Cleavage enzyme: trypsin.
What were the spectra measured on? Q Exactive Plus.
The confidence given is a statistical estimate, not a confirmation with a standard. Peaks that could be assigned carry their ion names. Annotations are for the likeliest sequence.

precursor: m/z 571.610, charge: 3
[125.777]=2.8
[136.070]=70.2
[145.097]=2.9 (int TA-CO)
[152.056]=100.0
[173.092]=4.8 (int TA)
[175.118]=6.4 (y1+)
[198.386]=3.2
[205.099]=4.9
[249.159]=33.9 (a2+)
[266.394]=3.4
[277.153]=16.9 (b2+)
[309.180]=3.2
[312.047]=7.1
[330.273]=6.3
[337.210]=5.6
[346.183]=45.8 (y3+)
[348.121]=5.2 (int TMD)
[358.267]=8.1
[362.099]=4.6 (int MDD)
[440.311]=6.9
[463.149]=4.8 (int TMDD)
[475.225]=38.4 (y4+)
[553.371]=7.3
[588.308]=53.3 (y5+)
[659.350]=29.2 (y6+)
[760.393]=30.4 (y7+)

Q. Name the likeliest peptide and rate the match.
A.
#1 YLTMDDLTTALEGNR [99%]